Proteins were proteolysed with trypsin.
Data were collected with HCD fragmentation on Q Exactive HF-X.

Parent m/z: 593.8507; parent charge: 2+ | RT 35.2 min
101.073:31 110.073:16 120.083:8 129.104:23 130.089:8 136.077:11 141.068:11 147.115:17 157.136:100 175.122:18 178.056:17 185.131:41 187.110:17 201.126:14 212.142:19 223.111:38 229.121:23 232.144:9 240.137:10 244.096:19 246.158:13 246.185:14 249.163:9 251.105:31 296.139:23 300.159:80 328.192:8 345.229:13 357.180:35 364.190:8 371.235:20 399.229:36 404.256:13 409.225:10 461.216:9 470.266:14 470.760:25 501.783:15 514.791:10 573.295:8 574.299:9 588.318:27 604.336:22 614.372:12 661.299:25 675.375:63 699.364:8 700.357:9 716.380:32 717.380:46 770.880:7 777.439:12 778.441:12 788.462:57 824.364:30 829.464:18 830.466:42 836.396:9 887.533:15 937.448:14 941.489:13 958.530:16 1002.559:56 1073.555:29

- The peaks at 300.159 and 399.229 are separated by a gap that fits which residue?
  The interval measures 99.070 and matches valine (V), residue mass 99.068.

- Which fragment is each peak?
  147.115 = y1 +K, 404.256 = y3 +KE, 604.336 = y5 +AE, 675.375 = y6 +A, 788.462 = y7 +I, 887.533 = y8 +V, 1002.559 = y9 +D, 501.783 = y9(2+), 185.131 = b2 +AI, 300.159 = b3 +D, 399.229 = b4 +V, 129.104 = y1-H2O, 130.089 = y1-NH3, 157.136 = a2, 371.235 = a4, 328.192 = IDV internal

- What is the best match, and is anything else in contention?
  1. AIDVIAAEKEK (fairly confident, 90%)
Probably co-isolated: IDQLQNEVAR [z=2] - 175.122 = y1, 229.121 = b2, 246.158 = y2, 345.229 = y3, 357.180 = b3, 470.266 = b4, 588.318 = y5, 716.380 = y6, 829.464 = y7